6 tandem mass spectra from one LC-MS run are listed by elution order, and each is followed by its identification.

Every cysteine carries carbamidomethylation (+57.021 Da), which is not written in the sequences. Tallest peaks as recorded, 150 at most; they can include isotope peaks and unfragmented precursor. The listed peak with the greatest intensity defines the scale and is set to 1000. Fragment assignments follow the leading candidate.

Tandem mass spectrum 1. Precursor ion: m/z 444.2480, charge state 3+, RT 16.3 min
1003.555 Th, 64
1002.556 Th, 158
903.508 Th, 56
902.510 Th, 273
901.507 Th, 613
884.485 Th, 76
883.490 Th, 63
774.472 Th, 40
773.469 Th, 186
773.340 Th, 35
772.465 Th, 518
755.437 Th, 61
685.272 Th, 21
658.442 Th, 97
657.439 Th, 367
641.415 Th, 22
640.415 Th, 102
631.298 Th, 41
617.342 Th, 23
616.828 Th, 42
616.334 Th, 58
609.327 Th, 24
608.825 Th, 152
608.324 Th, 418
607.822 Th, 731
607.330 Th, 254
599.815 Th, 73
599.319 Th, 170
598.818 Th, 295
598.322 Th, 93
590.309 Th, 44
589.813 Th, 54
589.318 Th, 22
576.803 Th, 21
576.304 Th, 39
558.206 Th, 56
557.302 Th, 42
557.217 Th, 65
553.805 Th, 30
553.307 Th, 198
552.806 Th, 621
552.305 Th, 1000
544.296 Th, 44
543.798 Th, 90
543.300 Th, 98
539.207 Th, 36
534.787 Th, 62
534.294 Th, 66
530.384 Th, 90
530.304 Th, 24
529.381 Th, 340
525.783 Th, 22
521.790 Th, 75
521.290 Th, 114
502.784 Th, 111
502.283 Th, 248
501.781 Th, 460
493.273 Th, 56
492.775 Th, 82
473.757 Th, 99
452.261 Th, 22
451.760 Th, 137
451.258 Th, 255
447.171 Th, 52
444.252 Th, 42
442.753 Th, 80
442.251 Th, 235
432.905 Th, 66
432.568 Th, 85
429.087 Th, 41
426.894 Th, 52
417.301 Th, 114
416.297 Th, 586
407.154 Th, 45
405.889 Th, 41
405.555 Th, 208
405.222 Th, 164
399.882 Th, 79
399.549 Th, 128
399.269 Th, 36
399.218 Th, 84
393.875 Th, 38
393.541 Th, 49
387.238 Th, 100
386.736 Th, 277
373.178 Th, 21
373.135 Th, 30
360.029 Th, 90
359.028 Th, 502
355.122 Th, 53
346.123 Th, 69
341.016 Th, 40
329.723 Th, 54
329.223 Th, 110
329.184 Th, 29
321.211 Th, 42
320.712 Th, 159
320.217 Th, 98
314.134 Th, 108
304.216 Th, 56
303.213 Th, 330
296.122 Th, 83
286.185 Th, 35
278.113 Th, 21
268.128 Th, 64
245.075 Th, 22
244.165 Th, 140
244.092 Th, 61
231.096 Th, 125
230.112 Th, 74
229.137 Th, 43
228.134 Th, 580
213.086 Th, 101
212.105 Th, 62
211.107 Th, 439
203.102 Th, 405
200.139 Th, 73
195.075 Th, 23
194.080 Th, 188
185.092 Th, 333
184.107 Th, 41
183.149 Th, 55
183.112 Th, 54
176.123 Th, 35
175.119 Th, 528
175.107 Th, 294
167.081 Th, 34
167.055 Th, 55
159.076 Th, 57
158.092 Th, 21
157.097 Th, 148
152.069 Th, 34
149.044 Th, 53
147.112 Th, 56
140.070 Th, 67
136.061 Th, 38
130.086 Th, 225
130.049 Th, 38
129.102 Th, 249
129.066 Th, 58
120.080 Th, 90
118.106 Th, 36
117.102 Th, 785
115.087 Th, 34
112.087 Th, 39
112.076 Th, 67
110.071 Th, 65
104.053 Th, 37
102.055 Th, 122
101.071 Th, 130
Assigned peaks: 175.119 (y1) | 303.213 (y2) | 416.297 (y3) | 529.381 (y4) | 657.439 (y5) | 329.223 (y5(2+)) | 772.465 (y6) | 386.736 (y6(2+)) | 901.507 (y7) | 451.258 (y7(2+)) | 1002.556 (y8) | 501.781 (y8(2+)) | 552.305 (y9(2+)) | 616.334 (y10(2+)) | 228.134 (b2) | 329.184 (b3) | 158.092 (y1-17) | 286.185 (y2-17) | 399.269 (y3-17) | 640.415 (y5-17) | 320.712 (y5-17(2+)) | 755.437 (y6-17) | 883.490 (y7-18) | 884.485 (y7-17) | 442.251 (y7-18(2+)) | 492.775 (y8-18(2+)) | 543.300 (y9-18(2+)) | 607.330 (y10-18(2+)) | 607.822 (y10-17(2+)) | 211.107 (b2-17) | 200.139 (a2) | 175.107 (int(TT-28)) | 185.092 (int(TT-18)) | 203.102 (int(TT)) | 212.105 (int(QT-18)) | 213.086 (int(TE-18)) | 230.112 (int(QT)) | 231.096 (int(TE)) | 244.092 (int(DQ)) | 245.075 (int(ED)) | 346.123 (int(TED)) | 355.122 (int(EDQ-18)) | 373.135 (int(EDQ)) | 447.171 (int(TTED)) | 101.071 (Imm-Q) | 102.055 (Imm-E) | 112.087 (Imm-R-17) | 176.123 (y1+i) | 229.137 (b2+i) | 304.216 (y2+i) | 321.211 (y5-17(2+)+i) | 329.723 (y5(2+)+i) | 387.238 (y6(2+)+i) | 417.301 (y3+i) | 442.753 (y7-18(2+)+i) | 451.760 (y7(2+)+i) | 452.261 (y7(2+)+2i) | 493.273 (y8-18(2+)+i) | 502.283 (y8(2+)+i) | 502.784 (y8(2+)+2i) | 530.384 (y4+i) | 543.798 (y9-18(2+)+i) | 544.296 (y9-18(2+)+2i) | 552.806 (y9(2+)+i) | 553.307 (y9(2+)+2i) | 553.805 (y9(2+)+3i) | 608.324 (y10-17(2+)+i) | 608.825 (y10-17(2+)+2i) | 609.327 (y10-17(2+)+3i) | 641.415 (y5-17+i) | 658.442 (y5+i) | 773.469 (y6+i) | 774.472 (y6+2i) | 902.510 (y7+i) | 903.508 (y7+2i) | 1003.555 (y8+i)
First choice: VQTTEDQILKR (99%)

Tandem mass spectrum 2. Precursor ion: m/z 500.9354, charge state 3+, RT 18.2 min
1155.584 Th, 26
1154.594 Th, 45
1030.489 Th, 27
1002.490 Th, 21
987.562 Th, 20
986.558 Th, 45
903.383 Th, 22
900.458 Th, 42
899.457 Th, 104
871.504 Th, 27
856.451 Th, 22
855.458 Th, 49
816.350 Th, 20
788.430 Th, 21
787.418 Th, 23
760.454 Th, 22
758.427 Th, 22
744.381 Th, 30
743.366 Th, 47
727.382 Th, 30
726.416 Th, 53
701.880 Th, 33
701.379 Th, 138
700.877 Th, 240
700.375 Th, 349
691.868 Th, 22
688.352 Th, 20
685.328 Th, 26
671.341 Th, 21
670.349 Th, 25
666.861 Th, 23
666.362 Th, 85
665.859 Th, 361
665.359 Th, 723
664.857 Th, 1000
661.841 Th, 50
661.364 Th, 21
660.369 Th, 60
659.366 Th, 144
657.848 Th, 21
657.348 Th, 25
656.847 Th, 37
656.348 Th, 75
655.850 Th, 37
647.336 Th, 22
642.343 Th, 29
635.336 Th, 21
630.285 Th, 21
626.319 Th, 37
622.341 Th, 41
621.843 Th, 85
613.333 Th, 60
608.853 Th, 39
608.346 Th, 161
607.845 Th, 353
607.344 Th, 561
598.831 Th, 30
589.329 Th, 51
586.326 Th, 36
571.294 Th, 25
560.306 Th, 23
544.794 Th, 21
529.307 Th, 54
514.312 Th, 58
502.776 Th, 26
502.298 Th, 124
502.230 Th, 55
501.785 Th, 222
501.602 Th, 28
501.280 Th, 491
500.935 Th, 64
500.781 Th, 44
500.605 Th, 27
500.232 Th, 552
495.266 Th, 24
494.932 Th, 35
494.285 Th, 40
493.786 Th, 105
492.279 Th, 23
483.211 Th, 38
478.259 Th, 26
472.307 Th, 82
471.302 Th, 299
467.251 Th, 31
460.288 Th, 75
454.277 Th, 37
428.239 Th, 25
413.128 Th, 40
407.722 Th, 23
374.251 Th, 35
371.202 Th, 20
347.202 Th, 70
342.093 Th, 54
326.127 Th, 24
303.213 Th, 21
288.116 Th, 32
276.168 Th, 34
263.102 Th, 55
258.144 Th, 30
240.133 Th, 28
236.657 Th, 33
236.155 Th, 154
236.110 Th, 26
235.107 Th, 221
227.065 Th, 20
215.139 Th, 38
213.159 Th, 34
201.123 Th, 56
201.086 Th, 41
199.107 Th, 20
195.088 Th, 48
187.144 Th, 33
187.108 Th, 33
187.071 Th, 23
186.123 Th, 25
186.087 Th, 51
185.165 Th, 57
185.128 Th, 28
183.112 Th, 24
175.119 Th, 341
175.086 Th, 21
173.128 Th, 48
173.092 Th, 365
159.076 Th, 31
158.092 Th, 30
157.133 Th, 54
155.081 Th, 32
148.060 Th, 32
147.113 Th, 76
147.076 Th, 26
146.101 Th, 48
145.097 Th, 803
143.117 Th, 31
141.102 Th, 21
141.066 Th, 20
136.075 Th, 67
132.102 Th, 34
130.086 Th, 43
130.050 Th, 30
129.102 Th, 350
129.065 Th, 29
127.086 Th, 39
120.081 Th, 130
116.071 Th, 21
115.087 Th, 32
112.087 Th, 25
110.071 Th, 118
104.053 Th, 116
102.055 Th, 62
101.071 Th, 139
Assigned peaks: 175.119 (y1) | 303.213 (y2) | 374.251 (y3) | 471.302 (y4) | 236.155 (y4(2+)) | 659.366 (y6) | 758.427 (y7) | 514.312 (y9(2+)) | 607.344 (y11(2+)) | 664.857 (y12(2+)) | 700.375 (y13(2+)) | 467.251 (y13(3+)) | 173.092 (b2) | 288.116 (b3) | 630.285 (b6) | 743.366 (b7) | 899.457 (b9) | 1030.489 (b10) | 158.092 (y1-17) | 454.277 (y4-17) | 642.343 (y6-17) | 598.831 (y11-17(2+)) | 655.850 (y12-18(2+)) | 656.348 (y12-17(2+)) | 691.868 (y13-17(2+)) | 155.081 (b2-18) | 145.097 (a2) | 494.932 (precursor-18(3+)) | 500.935 (precursor(3+)) | 159.076 (int(AD-28)) | 185.165 (int(LV-28)) | 187.071 (int(AD)) | 213.159 (int(LV)) | 102.055 (Imm-E) | 104.053 (Imm-M) | 112.087 (Imm-R-17) | 146.101 (a2+i) | 236.657 (y4(2+)+i) | 472.307 (y4+i) | 495.266 (precursor-18(3+)+i) | 607.845 (y11(2+)+i) | 608.346 (y11(2+)+2i) | 608.853 (y11(2+)+3i) | 656.847 (y12-17(2+)+i) | 657.348 (y12-17(2+)+2i) | 657.848 (y12-17(2+)+3i) | 660.369 (y6+i) | 665.359 (y12(2+)+i) | 665.859 (y12(2+)+2i) | 666.362 (y12(2+)+3i) | 700.877 (y13(2+)+i) | 701.379 (y13(2+)+2i) | 701.880 (y13(2+)+3i) | 900.458 (b9+i)
First choice: TADGERLVGMPAKR (99%)

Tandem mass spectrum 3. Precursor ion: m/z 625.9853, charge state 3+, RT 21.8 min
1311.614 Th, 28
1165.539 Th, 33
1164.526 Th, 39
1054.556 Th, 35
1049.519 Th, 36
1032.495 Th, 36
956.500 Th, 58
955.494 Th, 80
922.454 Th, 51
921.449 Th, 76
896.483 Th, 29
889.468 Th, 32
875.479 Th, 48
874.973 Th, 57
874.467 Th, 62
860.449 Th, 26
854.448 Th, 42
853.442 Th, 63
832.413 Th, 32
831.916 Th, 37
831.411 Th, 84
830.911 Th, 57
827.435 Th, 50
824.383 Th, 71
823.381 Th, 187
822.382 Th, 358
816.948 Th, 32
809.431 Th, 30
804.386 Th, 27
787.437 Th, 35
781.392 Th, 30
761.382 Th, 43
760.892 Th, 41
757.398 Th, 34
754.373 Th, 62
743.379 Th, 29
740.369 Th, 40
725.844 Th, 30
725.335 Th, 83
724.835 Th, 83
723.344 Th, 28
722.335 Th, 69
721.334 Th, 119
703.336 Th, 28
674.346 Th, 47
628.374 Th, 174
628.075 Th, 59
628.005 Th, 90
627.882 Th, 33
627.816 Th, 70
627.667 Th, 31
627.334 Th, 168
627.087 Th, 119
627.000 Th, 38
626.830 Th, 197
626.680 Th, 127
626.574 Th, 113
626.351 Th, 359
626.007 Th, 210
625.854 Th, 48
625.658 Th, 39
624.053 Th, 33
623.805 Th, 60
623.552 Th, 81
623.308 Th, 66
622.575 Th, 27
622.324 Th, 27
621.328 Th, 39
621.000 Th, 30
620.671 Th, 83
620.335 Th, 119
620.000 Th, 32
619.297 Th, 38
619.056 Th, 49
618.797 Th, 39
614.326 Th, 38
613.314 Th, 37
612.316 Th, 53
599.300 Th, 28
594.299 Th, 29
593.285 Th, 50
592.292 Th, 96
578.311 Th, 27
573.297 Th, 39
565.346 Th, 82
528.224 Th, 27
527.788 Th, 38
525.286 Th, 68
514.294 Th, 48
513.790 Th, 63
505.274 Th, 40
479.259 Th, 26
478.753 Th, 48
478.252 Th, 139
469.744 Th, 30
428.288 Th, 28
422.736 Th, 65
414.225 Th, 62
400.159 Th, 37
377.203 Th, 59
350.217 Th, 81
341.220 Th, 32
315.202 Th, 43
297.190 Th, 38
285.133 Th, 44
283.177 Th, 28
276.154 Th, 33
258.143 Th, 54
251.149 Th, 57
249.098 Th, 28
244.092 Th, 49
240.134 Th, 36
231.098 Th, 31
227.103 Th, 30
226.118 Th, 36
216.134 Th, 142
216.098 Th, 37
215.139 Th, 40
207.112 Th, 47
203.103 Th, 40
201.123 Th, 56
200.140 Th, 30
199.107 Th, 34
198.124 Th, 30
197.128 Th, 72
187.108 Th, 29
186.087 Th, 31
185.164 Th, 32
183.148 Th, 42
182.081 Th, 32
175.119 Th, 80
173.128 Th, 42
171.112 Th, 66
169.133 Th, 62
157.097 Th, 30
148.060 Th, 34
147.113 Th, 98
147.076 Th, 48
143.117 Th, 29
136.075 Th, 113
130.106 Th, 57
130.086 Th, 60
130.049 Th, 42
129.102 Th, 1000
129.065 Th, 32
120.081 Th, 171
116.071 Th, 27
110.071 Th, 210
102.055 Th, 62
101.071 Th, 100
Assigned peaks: 147.113 (y1) | 276.154 (y2) | 377.203 (y3) | 478.252 (y4) | 592.292 (y5) | 721.334 (y6) | 822.382 (y7) | 921.449 (y8) | 1049.519 (y9) | 1164.526 (y10) | 1311.614 (y11) | 724.835 (y12(2+)) | 830.911 (y14(2+)) | 216.134 (b2) | 315.202 (b3) | 428.288 (b4) | 565.346 (b5) | 283.177 (b5(2+)) | 827.435 (b7) | 414.225 (b7(2+)) | 955.494 (b8) | 1054.556 (b9) | 527.788 (b9(2+)) | 578.311 (b10(2+)) | 129.102 (y1-18) | 130.086 (y1-17) | 258.143 (y2-18) | 1032.495 (y9-17) | 198.124 (b2-18) | 199.107 (b2-17) | 297.190 (b3-18) | 809.431 (b7-18) | 469.744 (b8-17(2+)) | 350.217 (int(VLH)) | 400.159 (int(HFD)) | 101.071 (Imm-Q) | 102.055 (Imm-E) | 110.071 (Imm-H) | 120.081 (Imm-F) | 130.106 (y1-18+i) | 479.259 (y4+i) | 722.335 (y6+i) | 723.344 (y6+2i) | 725.335 (y12(2+)+i) | 823.381 (y7+i) | 824.383 (y7+2i) | 831.411 (y14(2+)+i) | 831.916 (y14(2+)+2i) | 832.413 (y14(2+)+3i) | 922.454 (y8+i) | 956.500 (b8+i) | 1165.539 (y10+i)
First choice: SKVLHFDQVTENTTEK (99%)

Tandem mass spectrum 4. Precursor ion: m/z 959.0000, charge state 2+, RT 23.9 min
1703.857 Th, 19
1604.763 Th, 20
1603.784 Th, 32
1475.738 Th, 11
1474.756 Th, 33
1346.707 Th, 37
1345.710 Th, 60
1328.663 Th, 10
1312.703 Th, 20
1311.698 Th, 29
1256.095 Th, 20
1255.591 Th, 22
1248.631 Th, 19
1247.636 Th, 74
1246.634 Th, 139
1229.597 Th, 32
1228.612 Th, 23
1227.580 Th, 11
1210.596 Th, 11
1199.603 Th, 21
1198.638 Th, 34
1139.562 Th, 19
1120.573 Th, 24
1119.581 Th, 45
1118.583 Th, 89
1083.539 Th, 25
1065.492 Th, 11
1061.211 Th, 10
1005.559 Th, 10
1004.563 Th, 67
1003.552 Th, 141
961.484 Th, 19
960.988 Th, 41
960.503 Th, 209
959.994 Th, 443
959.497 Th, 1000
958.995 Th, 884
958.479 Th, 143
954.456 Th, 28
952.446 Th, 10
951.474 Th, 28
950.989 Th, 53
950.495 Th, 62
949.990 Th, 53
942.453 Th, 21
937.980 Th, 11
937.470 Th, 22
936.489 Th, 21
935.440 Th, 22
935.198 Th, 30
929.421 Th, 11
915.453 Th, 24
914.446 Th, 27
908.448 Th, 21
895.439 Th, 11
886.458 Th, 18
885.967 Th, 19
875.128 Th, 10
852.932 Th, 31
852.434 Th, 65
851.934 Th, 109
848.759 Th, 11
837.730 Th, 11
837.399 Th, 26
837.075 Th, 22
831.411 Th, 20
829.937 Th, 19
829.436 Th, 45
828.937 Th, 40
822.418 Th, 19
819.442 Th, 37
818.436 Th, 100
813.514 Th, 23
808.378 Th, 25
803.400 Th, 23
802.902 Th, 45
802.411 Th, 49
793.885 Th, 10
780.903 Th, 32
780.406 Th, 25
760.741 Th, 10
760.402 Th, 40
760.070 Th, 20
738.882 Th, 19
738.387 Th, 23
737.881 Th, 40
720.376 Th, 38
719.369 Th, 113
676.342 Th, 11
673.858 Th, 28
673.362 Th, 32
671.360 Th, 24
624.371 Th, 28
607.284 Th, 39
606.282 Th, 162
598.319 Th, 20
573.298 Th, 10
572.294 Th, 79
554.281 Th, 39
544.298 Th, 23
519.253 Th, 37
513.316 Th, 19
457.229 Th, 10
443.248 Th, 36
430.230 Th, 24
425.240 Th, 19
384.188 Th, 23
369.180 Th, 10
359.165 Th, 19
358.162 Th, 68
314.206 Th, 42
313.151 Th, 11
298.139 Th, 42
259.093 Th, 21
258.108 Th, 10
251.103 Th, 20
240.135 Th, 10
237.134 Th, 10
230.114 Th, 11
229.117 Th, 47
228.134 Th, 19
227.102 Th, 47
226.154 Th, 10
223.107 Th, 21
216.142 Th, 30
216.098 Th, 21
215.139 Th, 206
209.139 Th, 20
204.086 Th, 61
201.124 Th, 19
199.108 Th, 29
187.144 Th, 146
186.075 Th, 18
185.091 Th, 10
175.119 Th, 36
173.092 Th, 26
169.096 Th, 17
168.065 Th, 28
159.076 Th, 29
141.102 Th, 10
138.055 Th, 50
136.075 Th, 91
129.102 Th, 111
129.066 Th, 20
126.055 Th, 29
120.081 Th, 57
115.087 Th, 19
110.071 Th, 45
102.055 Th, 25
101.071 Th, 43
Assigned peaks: 519.253 (y4) | 606.282 (y5) | 719.369 (y6) | 818.436 (y7) | 1003.552 (y9) | 1118.583 (y10) | 1246.634 (y11) | 1345.710 (y12) | 673.362 (y12(2+)) | 1474.756 (y13) | 737.881 (y13(2+)) | 1603.784 (y14) | 802.411 (y14(2+)) | 851.934 (y15(2+)) | 215.139 (b2) | 314.206 (b3) | 443.248 (b4) | 572.294 (b5) | 671.360 (b6) | 914.446 (b8) | 1198.638 (b11) | 1311.698 (b12) | 885.967 (b16(2+)) | 129.066 (y1-18) | 258.108 (y2-18) | 259.093 (y2-17) | 1228.612 (y11-18) | 1229.597 (y11-17) | 1328.663 (y12-17) | 793.885 (y14-17(2+)) | 425.240 (b4-18) | 554.281 (b5-18) | 954.456 (b9-17) | 187.144 (a2) | 544.298 (a5) | 886.458 (a8) | 949.990 (precursor-18(2+)) | 958.995 (precursor(2+)) | 201.124 (int(IS)) | 228.134 (int(VQ)) | 229.117 (int(VE)) | 358.162 (int(VEE)) | 457.229 (int(VEEV)) | 101.071 (Imm-Q) | 102.055 (Imm-E) | 216.142 (b2+i) | 359.165 (int(VEE)+i) | 573.298 (b5+i) | 607.284 (y5+i) | 673.858 (y12(2+)+i) | 720.376 (y6+i) | 738.387 (y13(2+)+i) | 819.442 (y7+i) | 852.434 (y15(2+)+i) | 852.932 (y15(2+)+2i) | 915.453 (b8+i) | 950.495 (precursor-18(2+)+i) | 950.989 (precursor-18(2+)+2i) | 959.497 (precursor(2+)+i) | 959.994 (precursor(2+)+2i) | 960.503 (precursor(2+)+3i) | 1004.563 (y9+i) | 1005.559 (y9+2i) | 1119.581 (y10+i) | 1247.636 (y11+i) | 1248.631 (y11+2i) | 1312.703 (b12+i) | 1346.707 (y12+i)
First choice: TIVEEVQDGKVISSREQ (99%)

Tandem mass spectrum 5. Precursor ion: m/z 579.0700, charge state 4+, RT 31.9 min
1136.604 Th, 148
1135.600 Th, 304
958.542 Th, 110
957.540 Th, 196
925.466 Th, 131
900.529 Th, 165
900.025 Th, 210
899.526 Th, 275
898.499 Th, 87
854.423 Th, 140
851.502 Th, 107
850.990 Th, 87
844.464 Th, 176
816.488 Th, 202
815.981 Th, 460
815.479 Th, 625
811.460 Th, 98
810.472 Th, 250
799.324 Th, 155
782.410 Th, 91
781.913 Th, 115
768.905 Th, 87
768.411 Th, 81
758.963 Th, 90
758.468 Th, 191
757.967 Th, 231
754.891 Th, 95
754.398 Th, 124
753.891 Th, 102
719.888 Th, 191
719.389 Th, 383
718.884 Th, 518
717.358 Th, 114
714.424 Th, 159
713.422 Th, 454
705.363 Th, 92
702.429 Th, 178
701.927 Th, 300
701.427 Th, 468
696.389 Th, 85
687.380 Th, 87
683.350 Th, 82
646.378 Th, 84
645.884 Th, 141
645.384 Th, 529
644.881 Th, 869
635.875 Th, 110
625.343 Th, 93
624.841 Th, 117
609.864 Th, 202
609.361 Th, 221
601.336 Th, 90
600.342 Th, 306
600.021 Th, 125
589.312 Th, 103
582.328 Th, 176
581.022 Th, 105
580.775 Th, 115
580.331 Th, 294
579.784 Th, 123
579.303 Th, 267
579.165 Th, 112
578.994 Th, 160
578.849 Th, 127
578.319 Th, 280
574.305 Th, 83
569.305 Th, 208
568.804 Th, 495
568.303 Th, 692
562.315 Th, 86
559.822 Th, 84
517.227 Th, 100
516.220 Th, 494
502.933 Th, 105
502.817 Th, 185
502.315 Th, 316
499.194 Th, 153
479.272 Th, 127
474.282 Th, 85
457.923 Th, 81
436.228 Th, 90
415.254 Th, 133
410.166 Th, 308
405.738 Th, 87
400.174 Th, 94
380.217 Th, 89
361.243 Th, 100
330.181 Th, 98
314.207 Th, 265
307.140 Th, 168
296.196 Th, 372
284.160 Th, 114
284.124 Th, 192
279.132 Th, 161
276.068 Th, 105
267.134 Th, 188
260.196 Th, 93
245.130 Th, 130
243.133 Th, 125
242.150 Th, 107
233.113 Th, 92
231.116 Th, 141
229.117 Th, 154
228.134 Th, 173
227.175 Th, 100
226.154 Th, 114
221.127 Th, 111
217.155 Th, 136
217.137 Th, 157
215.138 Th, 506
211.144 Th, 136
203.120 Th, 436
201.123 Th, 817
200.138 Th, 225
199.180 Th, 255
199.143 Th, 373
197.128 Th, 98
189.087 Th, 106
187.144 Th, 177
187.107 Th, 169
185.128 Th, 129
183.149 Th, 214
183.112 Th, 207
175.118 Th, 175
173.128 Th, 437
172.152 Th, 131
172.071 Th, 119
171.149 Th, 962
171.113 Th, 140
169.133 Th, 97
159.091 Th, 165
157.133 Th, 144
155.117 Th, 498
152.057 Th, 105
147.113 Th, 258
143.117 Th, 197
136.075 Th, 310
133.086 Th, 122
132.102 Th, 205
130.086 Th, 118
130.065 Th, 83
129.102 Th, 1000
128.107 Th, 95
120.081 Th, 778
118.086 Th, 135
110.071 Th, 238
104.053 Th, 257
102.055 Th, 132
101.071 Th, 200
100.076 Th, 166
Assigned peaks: 147.113 (y1) | 260.196 (y2) | 361.243 (y3) | 502.315 (y9(2+)) | 559.822 (y10(2+)) | 609.361 (y11(2+)) | 644.881 (y12(2+)) | 701.427 (y13(2+)) | 757.967 (y14(2+)) | 815.479 (y15(2+)) | 850.990 (y16(2+)) | 899.526 (y17(2+)) | 600.021 (y17(3+)) | 231.116 (b2) | 516.220 (b5) | 129.102 (y1-18) | 130.086 (y1-17) | 635.875 (y12-18(2+)) | 499.194 (b5-17) | 203.120 (a2) | 284.124 (int(PAD)) | 104.053 (Imm-M) | 502.817 (y9(2+)+i) | 517.227 (b5+i) | 609.864 (y11(2+)+i) | 645.384 (y12(2+)+i) | 645.884 (y12(2+)+2i) | 701.927 (y13(2+)+i) | 702.429 (y13(2+)+2i) | 758.468 (y14(2+)+i) | 758.963 (y14(2+)+2i) | 815.981 (y15(2+)+i) | 816.488 (y15(2+)+2i) | 900.025 (y17(2+)+i) | 900.529 (y17(2+)+2i)
First choice: VMGNNPADLLAVDSRTGKLTLK (99%)

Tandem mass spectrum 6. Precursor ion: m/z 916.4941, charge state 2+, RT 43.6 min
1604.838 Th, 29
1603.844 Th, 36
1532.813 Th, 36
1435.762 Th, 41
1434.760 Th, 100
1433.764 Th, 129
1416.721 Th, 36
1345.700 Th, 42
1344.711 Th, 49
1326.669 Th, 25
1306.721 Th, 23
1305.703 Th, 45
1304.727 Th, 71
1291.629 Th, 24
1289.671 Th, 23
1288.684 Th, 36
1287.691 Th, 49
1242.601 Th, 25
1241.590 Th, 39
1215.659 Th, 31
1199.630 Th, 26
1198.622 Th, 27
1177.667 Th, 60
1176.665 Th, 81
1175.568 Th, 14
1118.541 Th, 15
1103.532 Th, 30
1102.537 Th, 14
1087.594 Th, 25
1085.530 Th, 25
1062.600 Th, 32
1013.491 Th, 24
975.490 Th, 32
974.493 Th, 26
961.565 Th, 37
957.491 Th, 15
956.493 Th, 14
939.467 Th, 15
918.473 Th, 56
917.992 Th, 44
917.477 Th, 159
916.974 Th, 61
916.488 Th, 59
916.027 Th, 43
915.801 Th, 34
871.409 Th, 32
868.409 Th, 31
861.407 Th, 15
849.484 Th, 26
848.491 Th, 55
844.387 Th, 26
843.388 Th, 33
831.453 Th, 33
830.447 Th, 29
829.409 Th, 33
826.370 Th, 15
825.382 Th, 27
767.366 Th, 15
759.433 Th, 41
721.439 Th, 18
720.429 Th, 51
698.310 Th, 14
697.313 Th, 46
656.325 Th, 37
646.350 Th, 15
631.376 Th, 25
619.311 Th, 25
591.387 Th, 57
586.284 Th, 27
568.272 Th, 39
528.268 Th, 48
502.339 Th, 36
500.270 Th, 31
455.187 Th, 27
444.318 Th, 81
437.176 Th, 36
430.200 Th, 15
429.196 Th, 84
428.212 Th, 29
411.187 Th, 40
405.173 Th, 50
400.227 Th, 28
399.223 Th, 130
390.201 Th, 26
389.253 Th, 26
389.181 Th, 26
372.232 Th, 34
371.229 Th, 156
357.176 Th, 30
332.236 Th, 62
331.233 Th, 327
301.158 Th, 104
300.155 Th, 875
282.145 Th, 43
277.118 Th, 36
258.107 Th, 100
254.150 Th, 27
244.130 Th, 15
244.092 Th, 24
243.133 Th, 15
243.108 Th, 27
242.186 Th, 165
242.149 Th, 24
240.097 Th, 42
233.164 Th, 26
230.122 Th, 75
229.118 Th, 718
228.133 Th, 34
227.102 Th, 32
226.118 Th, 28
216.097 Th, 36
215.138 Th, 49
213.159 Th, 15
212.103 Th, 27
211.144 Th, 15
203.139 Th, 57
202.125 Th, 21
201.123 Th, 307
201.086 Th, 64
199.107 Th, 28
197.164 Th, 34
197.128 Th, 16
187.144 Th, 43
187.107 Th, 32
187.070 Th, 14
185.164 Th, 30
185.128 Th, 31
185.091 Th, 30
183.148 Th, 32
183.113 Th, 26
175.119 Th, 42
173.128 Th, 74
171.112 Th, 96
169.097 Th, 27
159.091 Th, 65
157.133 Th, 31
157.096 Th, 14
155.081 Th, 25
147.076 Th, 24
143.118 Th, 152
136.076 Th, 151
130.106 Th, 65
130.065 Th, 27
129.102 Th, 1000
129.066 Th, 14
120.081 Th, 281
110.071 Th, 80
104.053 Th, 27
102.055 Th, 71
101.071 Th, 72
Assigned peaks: 203.139 (y2) | 331.233 (y3) | 444.318 (y4) | 591.387 (y5) | 720.429 (y6) | 848.491 (y7) | 961.565 (y8) | 1062.600 (y9) | 1176.665 (y10) | 1304.727 (y11) | 1433.764 (y12) | 1532.813 (y13) | 1603.844 (y14) | 229.118 (b2) | 300.155 (b3) | 399.223 (b4) | 528.268 (b5) | 656.325 (b6) | 871.409 (b8) | 1241.590 (b11) | 185.128 (y2-18) | 831.453 (y7-17) | 1287.691 (y11-17) | 1416.721 (y12-17) | 282.145 (b3-18) | 201.123 (a2) | 371.229 (a4) | 500.270 (a5) | 916.488 (precursor(2+)) | 143.118 (int(AV-28)) | 171.112 (int(AV)) | 187.144 (int(TL-28)) | 197.128 (int(TL-18)) | 201.086 (int(EA)) | 215.138 (int(TL)) | 216.097 (int(NT)) | 240.097 (int(EQ-18)) | 242.149 (int(LQ)) | 242.186 (int(LK)) | 243.108 (int(QN)) | 258.107 (int(EQ)) | 277.118 (int(EF)) | 357.176 (int(VEQ)) | 389.253 (int(FLK)) | 390.201 (int(EFL)) | 405.173 (int(QEF)) | 428.212 (int(AVEQ)) | 429.196 (int(EAVE)) | 502.339 (int(FLKL)) | 101.071 (Imm-Q) | 102.055 (Imm-E) | 120.081 (Imm-F) | 202.125 (a2+i) | 230.122 (b2+i) | 301.158 (b3+i) | 332.236 (y3+i) | 372.232 (a4+i) | 400.227 (b4+i) | 430.200 (int(EAVE)+i) | 721.439 (y6+i) | 1177.667 (y10+i) | 1242.601 (b11+i) | 1288.684 (y11-17+i) | 1434.760 (y12+i) | 1435.762 (y12+2i) | 1604.838 (y14+i)
First choice: VEAVEQNTLQEFLKLA (99%)

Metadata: The sample was sourced from Homo sapiens. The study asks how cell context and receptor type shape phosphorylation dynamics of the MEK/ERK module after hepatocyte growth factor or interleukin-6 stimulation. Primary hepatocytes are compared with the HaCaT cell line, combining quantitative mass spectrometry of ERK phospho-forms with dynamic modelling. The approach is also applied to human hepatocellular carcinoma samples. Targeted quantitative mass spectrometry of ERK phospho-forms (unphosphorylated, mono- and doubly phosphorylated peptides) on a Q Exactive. Precursor fragmentation: HCD.